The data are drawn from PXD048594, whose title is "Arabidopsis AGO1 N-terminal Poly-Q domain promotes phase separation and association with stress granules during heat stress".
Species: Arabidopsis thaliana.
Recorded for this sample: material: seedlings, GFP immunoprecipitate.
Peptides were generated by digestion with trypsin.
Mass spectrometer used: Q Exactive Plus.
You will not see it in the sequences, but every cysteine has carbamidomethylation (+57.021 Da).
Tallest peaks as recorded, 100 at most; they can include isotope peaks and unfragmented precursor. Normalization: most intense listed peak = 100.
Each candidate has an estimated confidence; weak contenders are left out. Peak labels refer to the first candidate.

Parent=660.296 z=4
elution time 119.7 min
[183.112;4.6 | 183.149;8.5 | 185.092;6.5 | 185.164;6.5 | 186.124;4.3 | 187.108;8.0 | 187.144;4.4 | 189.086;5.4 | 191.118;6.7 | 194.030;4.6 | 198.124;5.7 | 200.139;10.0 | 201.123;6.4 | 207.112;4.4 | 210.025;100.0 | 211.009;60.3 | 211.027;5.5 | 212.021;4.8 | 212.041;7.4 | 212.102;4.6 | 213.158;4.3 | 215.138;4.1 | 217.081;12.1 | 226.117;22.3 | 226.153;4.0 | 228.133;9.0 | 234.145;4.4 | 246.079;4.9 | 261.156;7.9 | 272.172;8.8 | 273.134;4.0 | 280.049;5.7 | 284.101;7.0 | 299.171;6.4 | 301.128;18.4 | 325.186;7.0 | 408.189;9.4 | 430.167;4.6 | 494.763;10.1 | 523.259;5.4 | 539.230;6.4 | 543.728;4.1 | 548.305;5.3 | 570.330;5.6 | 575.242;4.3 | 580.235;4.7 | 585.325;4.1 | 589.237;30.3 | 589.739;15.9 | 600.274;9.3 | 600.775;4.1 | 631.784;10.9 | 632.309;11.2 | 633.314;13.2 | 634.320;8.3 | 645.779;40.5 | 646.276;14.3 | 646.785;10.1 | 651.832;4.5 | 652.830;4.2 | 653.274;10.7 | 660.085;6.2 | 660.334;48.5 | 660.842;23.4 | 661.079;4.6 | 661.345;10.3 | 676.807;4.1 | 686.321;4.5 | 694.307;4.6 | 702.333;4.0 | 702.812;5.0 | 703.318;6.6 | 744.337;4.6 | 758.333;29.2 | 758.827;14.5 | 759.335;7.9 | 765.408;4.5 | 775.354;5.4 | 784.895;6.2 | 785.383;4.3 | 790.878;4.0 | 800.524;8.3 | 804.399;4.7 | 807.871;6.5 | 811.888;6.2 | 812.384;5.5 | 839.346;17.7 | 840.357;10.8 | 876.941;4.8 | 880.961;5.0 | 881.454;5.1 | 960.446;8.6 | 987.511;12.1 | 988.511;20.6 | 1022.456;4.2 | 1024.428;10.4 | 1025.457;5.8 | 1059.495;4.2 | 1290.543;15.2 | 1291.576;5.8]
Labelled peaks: 261.156 (y2), 408.189 (y3), 539.230 (y4), 653.274 (y5), 839.346 (y6), 1024.428 (y8), 301.128 (b2), 430.167 (b3), 589.237 (b10(2+)), 1290.543 (b11), 645.779 (b11(2+)), 694.307 (b12(2+)), 758.333 (b13(2+)), 807.871 (b14(2+)), 744.337 (b19(3+)), 775.354 (y6-CH4SO), 1059.495 (y9-CH4SO), 580.235 (b10-H2O(2+)), 273.134 (a2), 325.186 (internal PQV), 589.739 (b10(2+)+i), 646.276 (b11(2+)+i)
Match: YHESGREGTCLPQVGQWNMM(ox)NK (prob. 90%) or YHESGREGTCLPQVGQWNM(ox)MNK (prob. 10%)
PTMs: oxidation on M20; Formula: C110H168N34O36S3; Calculated mass: 2637.1523 Da; Backbone bonds with an ion: 12 of 21; Measured neutral mass: 2637.155 Da; Order not shown by the fragments: Y1-H2, S4-C10, G15-Q16, N21-K22